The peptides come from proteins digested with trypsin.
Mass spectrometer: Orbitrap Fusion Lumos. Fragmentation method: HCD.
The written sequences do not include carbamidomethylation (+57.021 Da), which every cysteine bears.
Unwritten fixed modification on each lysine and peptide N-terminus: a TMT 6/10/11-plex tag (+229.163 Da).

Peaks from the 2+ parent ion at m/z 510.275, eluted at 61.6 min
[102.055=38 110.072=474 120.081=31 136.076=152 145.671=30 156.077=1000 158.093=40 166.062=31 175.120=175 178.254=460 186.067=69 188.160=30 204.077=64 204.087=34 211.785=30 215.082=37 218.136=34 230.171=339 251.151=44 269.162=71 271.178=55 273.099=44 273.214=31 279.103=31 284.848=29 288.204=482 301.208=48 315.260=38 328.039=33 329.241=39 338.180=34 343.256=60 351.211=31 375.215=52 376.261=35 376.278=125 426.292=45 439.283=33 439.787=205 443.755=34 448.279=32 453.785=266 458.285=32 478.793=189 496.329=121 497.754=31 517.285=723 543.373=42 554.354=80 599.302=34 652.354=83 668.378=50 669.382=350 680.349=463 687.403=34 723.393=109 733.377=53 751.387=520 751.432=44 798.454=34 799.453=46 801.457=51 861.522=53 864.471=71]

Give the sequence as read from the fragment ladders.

The precursor, m/z 510.275 with charge state 2+, has neutral mass 1018.535 Da.

With a proton (1.007) as the starting point, the b ladder from the N-terminus reads:
b1 301.208: +300.201 = A with the terminal +229.16
b3 517.285: +216.077 = perhaps D + T, or E + S (order unknown)
b4 680.349: +163.064 = Y
b5 751.387: +71.038 = A
b6 864.471: +113.084 = L/I
(MH+ - H2O) less the final b ion: 137.06 = H

These steps get as far as A(216.077 Da)YALH, leaving the gaps open. Mass does not tell L from I, so L stands for either.

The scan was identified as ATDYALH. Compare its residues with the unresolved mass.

The gap of 216.077 is TD, calculated 216.075.
The peptide's calculated mass is 1018.529 Da.

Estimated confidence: 0.90
Fragment matches: 156.077 [y1] | 269.162 [y2] | 301.208 [b1] | 517.285 [b3] | 680.349 [b4] | 751.387 [b5] | 864.471 [b6] | 251.151 [y2-H2O] | 733.377 [b5-H2O] | 273.214 [a1] | 652.354 [a4] | 723.393 [a5] | 110.072 [immonium H] | 136.076 [immonium Y] | 230.171 [intact tag]